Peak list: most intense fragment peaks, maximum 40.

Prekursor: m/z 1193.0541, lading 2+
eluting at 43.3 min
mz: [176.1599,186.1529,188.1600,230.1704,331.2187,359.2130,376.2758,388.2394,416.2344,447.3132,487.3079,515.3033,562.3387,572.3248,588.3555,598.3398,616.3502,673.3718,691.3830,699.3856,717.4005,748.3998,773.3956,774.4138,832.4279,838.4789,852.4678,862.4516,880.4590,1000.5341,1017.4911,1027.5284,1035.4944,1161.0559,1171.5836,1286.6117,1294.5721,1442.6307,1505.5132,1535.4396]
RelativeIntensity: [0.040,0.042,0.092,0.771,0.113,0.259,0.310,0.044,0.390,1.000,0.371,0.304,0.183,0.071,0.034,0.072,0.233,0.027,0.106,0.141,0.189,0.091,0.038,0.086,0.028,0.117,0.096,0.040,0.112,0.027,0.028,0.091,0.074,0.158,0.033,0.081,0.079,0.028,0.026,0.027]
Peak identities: 230.1704: cleaved tag, 331.2187: a1, 359.2130: b1, 376.2758: y1, 388.2394: a2, 416.2344: b2, 447.3132: y2, 487.3079: a3, 515.3033: b3, 562.3387: y3, 588.3555: a4, 598.3398: b4-H2O, 616.3502: b4, 673.3718: y4-H2O, 691.3830: y4, 699.3856: b5-H2O, 717.4005: b5, 852.4678: a6, 862.4516: b6-H2O, 880.4590: b6, 1027.5284: b7, 1035.4944: y7-CH4SO, 1161.0559: parent-CH4SO++, 1171.5836: b9, 1286.6117: b10, 1294.5721: y10-CH4SO
Putative peptide: [+229.1629]-EGVTTYFSGDC[+57.0215]TM[+15.9949]EDAK[+229.1629]
Confidence: very high
Chemical formula: C95[13C]8H159N21[15N]2O37S2
Calculated monoisotopic mass: 2384.0918 Da
Error: +0.8 ppm
Share of listed intensity explained: 88%
Backbone bonds with an ion: 13 of 16
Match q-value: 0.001

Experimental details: Sample organism: Mus musculus. Experimental condition: strain: C57BL/6 background; material: tibialis anterior muscle; health: mixed: healthy and Duchenne muscular dystrophy models; multiplexed genotypes: wild type, mdx, mdx52 (3 mice each); fraction: IEF fraction 11. Digestion of the proteins employed trypsin. Fragmentation by HCD; spectra measured on Q Exactive.